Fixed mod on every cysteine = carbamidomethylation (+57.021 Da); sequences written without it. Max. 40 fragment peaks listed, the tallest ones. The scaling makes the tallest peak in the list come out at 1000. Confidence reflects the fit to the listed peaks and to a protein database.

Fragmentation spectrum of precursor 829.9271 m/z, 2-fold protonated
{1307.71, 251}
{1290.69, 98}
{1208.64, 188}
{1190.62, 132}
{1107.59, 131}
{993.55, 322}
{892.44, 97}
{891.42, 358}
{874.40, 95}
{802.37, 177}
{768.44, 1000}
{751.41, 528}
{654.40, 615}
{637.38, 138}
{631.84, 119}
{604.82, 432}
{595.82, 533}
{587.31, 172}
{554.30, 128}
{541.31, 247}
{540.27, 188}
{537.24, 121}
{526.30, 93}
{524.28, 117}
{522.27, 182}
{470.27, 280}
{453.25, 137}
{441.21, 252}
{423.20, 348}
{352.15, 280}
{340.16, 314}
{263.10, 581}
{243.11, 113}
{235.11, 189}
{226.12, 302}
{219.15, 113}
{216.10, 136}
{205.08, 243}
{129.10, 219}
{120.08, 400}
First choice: KNQVALNPQNTVFDA
Match confidence: high, 99%
Could also be: -
PTMs: none
From protein: Heat shock 70 kDa protein 1A (HSPA1A, P0DMV8)
Organism: Homo sapiens
Residues the ladder does not order: K1-V4, P8-Q9, D14-A15
Annotated peaks: imm F 120.08, y2 205.08, internal NT 216.10, b2-NH3 226.12, internal FD-CO 235.11, internal NQ 243.11, internal FD 263.10, internal NPQ 340.16, y3 352.15, internal PQNT 441.21, b4-NH3 453.25, b4 470.27, b5-NH3 524.28, internal PQNTV 540.27, b5 541.31, b10++ 554.30, b11-H2O++ 595.82, b11++ 604.82, b6 654.40, b7-NH3 751.41, b7 768.44, y8 891.42, b9 993.55, b10 1107.59, b11-H2O 1190.62, b11 1208.64, b12 1307.71

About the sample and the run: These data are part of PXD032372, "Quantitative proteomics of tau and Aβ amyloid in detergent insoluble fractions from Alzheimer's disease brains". In terms of species, the sample is from Homo sapiens. Sample details: material: frontal cortex; clinical group: Alzheimer's disease. Proteolytic enzyme: Lys-N. Peptides were fragmented with HCD and the spectra were recorded on Orbitrap Eclipse.